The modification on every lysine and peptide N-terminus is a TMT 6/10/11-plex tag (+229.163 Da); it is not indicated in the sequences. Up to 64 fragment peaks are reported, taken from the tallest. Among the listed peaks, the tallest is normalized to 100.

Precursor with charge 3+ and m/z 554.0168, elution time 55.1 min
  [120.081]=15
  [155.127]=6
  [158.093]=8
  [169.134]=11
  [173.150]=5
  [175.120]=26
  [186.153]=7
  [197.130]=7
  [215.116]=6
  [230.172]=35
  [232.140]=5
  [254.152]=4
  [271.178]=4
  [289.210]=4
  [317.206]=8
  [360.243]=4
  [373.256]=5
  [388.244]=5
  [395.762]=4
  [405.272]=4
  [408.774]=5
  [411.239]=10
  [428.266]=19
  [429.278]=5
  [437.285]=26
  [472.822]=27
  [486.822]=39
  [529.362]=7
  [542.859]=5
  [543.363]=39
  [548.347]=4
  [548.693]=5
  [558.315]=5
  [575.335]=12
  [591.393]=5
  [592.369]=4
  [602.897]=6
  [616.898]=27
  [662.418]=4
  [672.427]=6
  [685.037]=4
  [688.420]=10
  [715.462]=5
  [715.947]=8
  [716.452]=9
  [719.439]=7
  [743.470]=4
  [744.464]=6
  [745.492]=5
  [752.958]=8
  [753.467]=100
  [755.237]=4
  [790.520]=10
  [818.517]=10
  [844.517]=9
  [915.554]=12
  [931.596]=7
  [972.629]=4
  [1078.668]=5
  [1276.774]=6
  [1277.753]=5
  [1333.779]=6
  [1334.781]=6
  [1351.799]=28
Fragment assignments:
120.08,Imm-F
158.09,y1-NH3
169.13,int. PV-CO
175.12,y1
197.13,int. PV
215.12,y2-NH3
230.17,intact tag
232.14,y2
254.15,int. PVG
289.21,a1
317.21,b1
373.26,b3 2+
388.24,b2
408.77,b4 2+
411.24,y4-NH3
428.27,y4
437.29,b5 2+
486.82,b6 2+
543.36,b7 2+
548.35,precursor-NH3 3+
558.32,y5-NH3
575.34,y5
616.90,b8 2+
672.43,y11 2+
688.42,y6
743.47,b11 2+
844.52,y8
915.55,y9
972.63,b6
Leading candidate: SAKAGVIFPVGR [0.99]
Precursor mass error: +2.9 ppm
Neutral mass: 1659.029 Da

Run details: Species in the dataset: Homo sapiens and Rattus norvegicus. The peptides come from proteins digested with Arg-C. Instrument: Orbitrap Fusion Lumos, HCD.